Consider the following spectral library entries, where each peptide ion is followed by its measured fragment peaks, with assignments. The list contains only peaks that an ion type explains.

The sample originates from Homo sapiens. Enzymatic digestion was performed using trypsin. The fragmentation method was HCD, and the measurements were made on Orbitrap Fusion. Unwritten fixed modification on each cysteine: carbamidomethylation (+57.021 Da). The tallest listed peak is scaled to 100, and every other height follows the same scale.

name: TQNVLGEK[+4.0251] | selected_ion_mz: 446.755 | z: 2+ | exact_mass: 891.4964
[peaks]
mz 133.13 ab 15 ann y1-H2O
mz 134.11 ab 13 ann y1-NH3
mz 151.14 ab 26 ann y1
mz 186.12 ab 22 ann int NV-CO
mz 212.10 ab 9 ann b2-H2O
mz 213.09 ab 4 ann b2-NH3
mz 214.12 ab 15 ann int NV
mz 230.11 ab 42 ann b2
mz 262.17 ab 7 ann y2-H2O
mz 280.18 ab 9 ann y2
mz 300.15 ab 7 ann int LGE
mz 319.19 ab 4 ann y3-H2O
mz 326.15 ab 4 ann b3-H2O
mz 327.20 ab 8 ann int NVL
mz 337.20 ab 67 ann y3
mz 344.16 ab 10 ann b3
mz 384.23 ab 6 ann int NVLG
mz 387.23 ab 12 ann y7-H2O++
mz 438.24 ab 5 ann precursor-NH3++
mz 450.29 ab 69 ann y4
mz 549.35 ab 25 ann y5
mz 646.37 ab 13 ann y6-NH3
mz 663.40 ab 100 ann y6
mz 774.43 ab 37 ann y7-NH3
Conf.: 99%

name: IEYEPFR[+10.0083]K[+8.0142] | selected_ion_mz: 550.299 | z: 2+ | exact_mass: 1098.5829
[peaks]
mz 120.08 ab 4 ann imm. F
mz 136.08 ab 34 ann imm. Y
mz 215.14 ab 44 ann a2
mz 243.13 ab 38 ann b2
mz 265.12 ab 13 ann int EY-CO
mz 293.11 ab 8 ann int EY
mz 484.76 ab 9 ann y7-H2O++
mz 493.75 ab 6 ann y7++
mz 565.36 ab 78 ann y4
mz 676.39 ab 6 ann y5-H2O
mz 694.40 ab 20 ann y5
mz 857.46 ab 100 ann y6
mz 968.50 ab 5 ann y7-H2O
mz 986.51 ab 41 ann y7
Conf.: 98%